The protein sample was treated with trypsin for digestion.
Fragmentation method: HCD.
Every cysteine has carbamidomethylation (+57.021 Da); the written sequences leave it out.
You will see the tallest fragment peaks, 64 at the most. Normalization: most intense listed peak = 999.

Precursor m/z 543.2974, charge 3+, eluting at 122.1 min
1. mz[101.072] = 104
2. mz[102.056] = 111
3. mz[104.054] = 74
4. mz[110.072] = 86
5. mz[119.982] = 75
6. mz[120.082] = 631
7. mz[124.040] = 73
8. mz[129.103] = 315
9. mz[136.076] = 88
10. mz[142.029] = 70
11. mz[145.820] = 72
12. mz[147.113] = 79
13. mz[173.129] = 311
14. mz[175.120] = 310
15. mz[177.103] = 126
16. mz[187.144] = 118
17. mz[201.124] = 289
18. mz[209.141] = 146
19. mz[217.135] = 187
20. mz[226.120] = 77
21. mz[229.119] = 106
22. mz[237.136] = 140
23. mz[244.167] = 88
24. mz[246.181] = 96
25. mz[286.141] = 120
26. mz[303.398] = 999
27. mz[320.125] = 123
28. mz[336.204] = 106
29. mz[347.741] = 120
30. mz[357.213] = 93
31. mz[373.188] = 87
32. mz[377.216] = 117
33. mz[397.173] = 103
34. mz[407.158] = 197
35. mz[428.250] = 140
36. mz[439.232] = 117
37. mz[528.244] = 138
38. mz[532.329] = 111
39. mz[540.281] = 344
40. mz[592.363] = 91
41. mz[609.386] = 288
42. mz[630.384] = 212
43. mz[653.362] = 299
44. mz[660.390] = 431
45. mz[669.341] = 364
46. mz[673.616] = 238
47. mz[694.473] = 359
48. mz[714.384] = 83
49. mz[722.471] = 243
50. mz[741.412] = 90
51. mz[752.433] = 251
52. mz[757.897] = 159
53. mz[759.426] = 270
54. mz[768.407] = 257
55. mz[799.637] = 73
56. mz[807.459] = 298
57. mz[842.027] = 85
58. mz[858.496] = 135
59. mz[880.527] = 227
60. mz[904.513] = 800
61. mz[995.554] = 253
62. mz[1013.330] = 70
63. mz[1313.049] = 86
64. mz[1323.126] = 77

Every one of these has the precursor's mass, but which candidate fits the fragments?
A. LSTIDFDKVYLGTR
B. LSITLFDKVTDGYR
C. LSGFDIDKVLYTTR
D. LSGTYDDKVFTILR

Candidate C, LSGFDIDKVLYTTR. Tally of matched b and y ions: 4 for A, 4 for B, 10 for C and 4 for D.

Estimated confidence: confident
Interpreted peaks:
175.120	y1
377.216	y3
540.281	y4
653.362	y5
752.433	y6
880.527	y7
995.554	y8
714.384	y12++
757.897	y13++
201.124	b2
173.129	a2
320.125	GFD internal
357.213	IDK internal
407.158	SGFD internal
120.082	F immonium
136.076	Y immonium
Probably mixed in: KRIPNIPFQMLLR, charge 3, m/z 542.66; its peaks: y4 532.329, b5 609.386, y5 660.390, b6 722.471, y6 807.459, y7 904.513